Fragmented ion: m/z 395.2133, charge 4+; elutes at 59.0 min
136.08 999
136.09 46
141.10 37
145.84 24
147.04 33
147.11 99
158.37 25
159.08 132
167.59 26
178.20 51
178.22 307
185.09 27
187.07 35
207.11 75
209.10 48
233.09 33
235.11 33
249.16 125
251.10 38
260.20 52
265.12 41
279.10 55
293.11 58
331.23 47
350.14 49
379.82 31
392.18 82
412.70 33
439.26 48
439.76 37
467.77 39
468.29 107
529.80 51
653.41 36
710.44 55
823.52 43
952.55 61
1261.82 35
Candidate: LYDAYELK[+114.0429]HALK
Estimated probability: 0.99
Not ruled out: nothing close
Molecular formula: C73H112N18O21; Calculated mass: 1576.8249 Da; Share of listed intensity explained: 72%; Bond coverage: 8 of 11; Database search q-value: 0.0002; Protein's organism: Homo sapiens; Order not shown by the fragments: L1-D3, A4-Y5
Fragment annotation: 136.08 is Y immonium | 147.11 is y(1) | 159.08 is DA-CO internal | 187.07 is DA internal | 207.11 is AY-CO internal | 209.10 is HA internal | 235.11 is AY internal | 249.16 is a(2) | 251.10 is YD-CO internal | 260.20 is y(2) | 265.12 is YE-CO internal | 279.10 is YD internal | 293.11 is YE internal | 331.23 is y(3) | 350.14 is YDA internal | 392.18 is b(3) | 467.77 is y(7)-H2O++ | 468.29 is y(4) | 710.44 is y(5) | 823.52 is y(6) | 952.55 is y(7)

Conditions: In terms of species, the sample is from Homo sapiens. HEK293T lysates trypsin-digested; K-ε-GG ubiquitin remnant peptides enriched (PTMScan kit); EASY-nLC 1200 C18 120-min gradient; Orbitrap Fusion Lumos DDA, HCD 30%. Sample details: strain: HEK293T; material: cells; genotype: mysterin ATPase mutant (K2426A/K2775A) overexpression; extract: K-ε-GG ubiquitin remnant peptide enrichment. Proteolysis was carried out with trypsin. The instrument was Orbitrap Fusion Lumos, and the fragmentation method was HCD.